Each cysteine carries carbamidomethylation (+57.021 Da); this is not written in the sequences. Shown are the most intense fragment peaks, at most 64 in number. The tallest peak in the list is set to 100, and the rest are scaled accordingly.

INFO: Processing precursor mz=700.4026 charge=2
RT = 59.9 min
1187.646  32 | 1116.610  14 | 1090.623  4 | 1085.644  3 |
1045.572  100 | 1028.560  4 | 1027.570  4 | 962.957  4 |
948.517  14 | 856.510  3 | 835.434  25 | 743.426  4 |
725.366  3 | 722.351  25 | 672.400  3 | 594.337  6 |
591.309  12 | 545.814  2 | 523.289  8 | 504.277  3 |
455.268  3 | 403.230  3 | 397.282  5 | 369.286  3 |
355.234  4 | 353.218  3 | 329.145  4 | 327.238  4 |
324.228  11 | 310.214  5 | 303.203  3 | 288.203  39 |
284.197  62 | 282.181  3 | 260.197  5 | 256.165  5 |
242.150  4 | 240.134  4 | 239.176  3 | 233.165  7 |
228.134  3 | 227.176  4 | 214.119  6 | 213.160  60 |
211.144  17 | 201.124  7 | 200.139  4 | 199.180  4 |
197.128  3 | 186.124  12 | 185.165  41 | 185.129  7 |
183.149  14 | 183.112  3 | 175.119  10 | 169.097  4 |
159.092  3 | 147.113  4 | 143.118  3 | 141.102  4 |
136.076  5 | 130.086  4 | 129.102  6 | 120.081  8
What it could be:
1) VLAAPLLMSTDLR | confident
PTMs: none | Formula: C62H110N16O18S | Calculated mass: 1398.7905 Da | Matched intensity: 79% | Bond coverage: 11 of 12 | Protein: Alpha-N-acetylgalactosaminidase (NAGA, P17050) | Measured neutral mass: 1398.791 Da
Marked peaks:
175.119 y1+
288.203 y2+
403.230 y3+
504.277 y4+
591.309 y5+
722.351 y6+
835.434 y7+
948.517 y8+
1045.572 y9+
523.289 y9++
1116.610 y10+
1187.646 y11+
213.160 b2+
284.197 b3+
355.234 b4+
1027.570 y9-H2O+
185.165 a2+
327.238 a4+
141.102 int(AP-CO)
169.097 int(AP)
183.149 int(PL-CO)
185.129 int(LA)
199.180 int(LL-CO)
211.144 int(PL)
227.176 int(LL)
240.134 int(AAP)
256.165 int(LAA)
282.181 int(APL)
324.228 int(PLL)
353.218 int(LAAP)
455.268 int(PLLM)

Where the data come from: The biological source of the sample is Homo sapiens. The fragmentation method was HCD.